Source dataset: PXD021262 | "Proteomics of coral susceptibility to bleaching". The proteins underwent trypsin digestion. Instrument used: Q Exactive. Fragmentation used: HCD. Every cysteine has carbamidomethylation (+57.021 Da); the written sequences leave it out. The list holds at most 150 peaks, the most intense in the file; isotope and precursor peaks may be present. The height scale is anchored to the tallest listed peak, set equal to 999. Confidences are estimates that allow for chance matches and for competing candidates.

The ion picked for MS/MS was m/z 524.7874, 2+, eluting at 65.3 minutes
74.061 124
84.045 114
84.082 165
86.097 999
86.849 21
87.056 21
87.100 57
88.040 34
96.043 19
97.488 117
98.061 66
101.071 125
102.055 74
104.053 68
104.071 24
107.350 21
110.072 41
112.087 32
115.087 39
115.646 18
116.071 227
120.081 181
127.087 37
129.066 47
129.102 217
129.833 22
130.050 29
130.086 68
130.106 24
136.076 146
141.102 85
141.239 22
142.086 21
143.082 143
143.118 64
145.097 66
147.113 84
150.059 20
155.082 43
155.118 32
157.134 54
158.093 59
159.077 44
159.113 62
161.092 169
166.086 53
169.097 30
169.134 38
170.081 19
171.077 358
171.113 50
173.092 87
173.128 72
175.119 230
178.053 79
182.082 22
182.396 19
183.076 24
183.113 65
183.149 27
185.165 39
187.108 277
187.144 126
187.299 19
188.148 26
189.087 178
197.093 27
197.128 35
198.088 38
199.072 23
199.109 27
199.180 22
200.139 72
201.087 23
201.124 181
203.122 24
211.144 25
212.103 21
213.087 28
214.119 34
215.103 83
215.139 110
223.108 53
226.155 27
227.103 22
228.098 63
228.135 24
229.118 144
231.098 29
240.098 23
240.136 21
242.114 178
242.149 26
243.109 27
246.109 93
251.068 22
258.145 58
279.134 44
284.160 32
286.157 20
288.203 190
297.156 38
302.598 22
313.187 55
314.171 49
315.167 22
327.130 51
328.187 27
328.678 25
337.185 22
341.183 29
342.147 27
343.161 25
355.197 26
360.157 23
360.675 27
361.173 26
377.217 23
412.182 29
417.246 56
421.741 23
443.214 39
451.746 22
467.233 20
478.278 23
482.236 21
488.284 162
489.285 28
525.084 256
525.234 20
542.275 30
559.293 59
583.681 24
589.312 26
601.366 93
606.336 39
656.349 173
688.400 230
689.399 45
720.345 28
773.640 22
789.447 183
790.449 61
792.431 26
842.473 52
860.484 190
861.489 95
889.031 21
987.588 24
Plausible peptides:
#1 STATSLGE(+14.02)LR [moderate, 70%]
Annotated peaks:
ion	m/z
Imm-T	74.061
Imm-L/I	86.097
Imm-L/I M+1	87.100
Imm-R-NH3	112.087
y1-NH3	158.093
a2	161.092
b2-H2O	171.077
y1	175.119
b2	189.087
int(SLG-H2O)	240.136
b3-H2O	242.114
int(SLG)	258.145
y2	288.203
int(LGE(+14.02))	314.171
b4-H2O	343.161
b4	361.173
y8-H2O 2+	421.741
y4	488.284
y4 M+1	489.285
y5	601.366
y6	688.400
y6 M+1	689.399
y7	789.447
y7 M+1	790.449
y8-H2O	842.473
y8	860.484
y8 M+1	861.489